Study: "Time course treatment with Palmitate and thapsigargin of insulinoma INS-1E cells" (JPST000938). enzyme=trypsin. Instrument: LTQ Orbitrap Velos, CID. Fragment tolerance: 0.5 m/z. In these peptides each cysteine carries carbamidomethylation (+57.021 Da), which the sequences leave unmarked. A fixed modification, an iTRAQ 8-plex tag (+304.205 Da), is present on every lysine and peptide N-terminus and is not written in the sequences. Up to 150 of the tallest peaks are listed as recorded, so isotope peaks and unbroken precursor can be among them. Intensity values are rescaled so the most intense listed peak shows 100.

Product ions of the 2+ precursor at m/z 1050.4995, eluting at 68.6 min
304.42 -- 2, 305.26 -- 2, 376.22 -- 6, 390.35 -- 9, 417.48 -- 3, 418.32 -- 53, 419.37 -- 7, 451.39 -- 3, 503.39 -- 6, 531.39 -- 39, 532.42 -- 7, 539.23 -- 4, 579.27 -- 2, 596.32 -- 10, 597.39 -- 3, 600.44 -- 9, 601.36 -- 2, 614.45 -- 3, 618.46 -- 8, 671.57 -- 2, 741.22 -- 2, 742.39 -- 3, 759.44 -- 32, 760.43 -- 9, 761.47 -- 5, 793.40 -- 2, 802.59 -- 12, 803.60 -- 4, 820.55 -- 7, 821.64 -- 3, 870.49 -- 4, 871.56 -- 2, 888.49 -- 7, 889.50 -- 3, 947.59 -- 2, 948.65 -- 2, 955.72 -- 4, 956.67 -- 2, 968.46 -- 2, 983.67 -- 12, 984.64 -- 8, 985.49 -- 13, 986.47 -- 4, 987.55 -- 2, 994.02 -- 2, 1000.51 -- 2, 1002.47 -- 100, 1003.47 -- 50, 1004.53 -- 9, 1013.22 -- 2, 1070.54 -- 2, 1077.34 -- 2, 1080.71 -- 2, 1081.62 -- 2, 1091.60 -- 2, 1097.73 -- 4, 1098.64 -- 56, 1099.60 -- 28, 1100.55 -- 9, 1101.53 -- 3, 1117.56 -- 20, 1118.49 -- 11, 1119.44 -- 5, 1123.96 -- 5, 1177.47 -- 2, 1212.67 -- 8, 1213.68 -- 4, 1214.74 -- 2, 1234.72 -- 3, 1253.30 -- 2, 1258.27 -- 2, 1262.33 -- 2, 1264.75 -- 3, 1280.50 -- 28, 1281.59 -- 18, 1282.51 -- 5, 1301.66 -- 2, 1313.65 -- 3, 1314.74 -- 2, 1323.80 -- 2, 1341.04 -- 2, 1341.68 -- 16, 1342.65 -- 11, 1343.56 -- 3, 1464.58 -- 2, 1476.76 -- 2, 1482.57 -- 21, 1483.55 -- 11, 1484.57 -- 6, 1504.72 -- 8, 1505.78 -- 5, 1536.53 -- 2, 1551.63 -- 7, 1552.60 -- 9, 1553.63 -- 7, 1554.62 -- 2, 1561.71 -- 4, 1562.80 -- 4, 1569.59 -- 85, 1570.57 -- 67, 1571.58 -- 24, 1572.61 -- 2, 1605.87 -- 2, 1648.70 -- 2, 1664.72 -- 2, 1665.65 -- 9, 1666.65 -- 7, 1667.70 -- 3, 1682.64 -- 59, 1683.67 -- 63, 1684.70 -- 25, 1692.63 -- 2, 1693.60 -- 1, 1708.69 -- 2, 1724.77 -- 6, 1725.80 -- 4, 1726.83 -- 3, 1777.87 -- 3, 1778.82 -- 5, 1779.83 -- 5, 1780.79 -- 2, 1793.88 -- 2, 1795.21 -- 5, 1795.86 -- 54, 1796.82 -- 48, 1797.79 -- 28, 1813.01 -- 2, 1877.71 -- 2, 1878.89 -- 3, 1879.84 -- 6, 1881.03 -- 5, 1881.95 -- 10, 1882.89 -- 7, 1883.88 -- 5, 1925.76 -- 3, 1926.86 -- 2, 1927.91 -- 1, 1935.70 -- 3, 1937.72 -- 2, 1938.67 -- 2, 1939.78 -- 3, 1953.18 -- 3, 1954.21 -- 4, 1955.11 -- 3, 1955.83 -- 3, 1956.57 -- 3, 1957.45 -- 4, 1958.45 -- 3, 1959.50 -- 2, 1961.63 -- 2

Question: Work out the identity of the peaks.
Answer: y3 376.22 | y4 539.23 | y5 596.32 | y6 759.44 | y7 888.49 | y8 1002.47 | y9 1117.56 | y10 1280.50 | y11 1482.57 | y12 1569.59 | y13 1682.64 | b1 418.32 | b2 531.39 | b3 618.46 | b4 820.55 | b5 983.67 | b6 1098.64 | b7 1212.67 | b8 1341.68 | b9 1504.72 | b10 1561.71 | b11 1724.77 | b13 1925.76 | y5-NH3 579.27 | y8-NH3 985.49 | y11-H2O 1464.58 | y12-H2O 1551.63 | y12-NH3 1552.60 | y13-H2O 1664.72 | y13-NH3 1665.65 | b3-H2O 600.44 | b4-H2O 802.59 | b12-H2O 1793.88 | a1 390.35 | a2 503.39 | a6 1070.54 | a8 1313.65 | b1 iso1 419.37 | b2 iso1 532.42 | y5 iso1 597.39 | b3-H2O iso1 601.36 | y6 iso1 760.43 | b4-H2O iso1 803.60 | b4 iso1 821.64 | y7 iso1 889.50 | b5 iso1 984.64 | y8-NH3 iso1 986.47 | y8 iso1 1003.47 | b6 iso1 1099.60 | y9 iso1 1118.49 | b7 iso1 1213.68 | y10 iso1 1281.59 | b8 iso1 1342.65 | y11 iso1 1483.55 | b9 iso1 1505.78 | y12-NH3 iso1 1553.63 | b10 iso1 1562.80 | y12 iso1 1570.57 | y13-NH3 iso1 1666.65 | y13 iso1 1683.67 | b11 iso1 1725.80 | b13 iso1 1926.86

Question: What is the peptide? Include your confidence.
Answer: LISW[+15.9949]YDNEYGYSNR [90%]

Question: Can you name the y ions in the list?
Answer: y3, y4, y5, y6, y7, y8, y9, y10, y11, y12 and y13.

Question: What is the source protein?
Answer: Glyceraldehyde-3-phosphate dehydrogenase (Gapdh, P04797, Rattus norvegicus), residues 308 to 321; number of other genes with the same peptide: 10.